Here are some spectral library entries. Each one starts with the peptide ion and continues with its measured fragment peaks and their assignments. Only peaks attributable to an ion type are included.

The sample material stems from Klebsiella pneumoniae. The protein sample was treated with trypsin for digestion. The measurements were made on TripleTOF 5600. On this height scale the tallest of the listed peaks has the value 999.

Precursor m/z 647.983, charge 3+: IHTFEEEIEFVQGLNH
#1 156.077/795 y1
#2 212.103/148 y4-NH3(2+)
#3 251.150/481 b2
#4 252.109/200 y2-H2O
#5 253.094/146 y2-NH3
#6 270.120/526 y2
#7 299.170/101 QGL internal
#8 352.199/186 b3
#9 440.226/831 y4
#10 551.258/546 y5-NH3
#11 667.352/182 y6
#12 757.355/225 b6
#13 814.429/374 y7
#14 886.393/999 b7
Probability: 0.99

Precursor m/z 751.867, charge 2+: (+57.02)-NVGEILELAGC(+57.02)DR
#1 86.096/234 imm L/I
#2 172.072/214 b1
#3 243.141/641 a2
#4 271.140/499 b2
#5 457.206/414 b4
#6 467.221/144 y8(2+)
#7 507.196/570 y4
#8 570.286/570 b5
#9 578.242/518 y5
#10 691.308/499 y6
#11 812.422/233 b7
#12 820.357/430 y7
#13 933.458/860 y8
#14 1046.542/356 y9
#15 1175.575/233 y10
#16 1232.609/999 y11
Probability: 0.90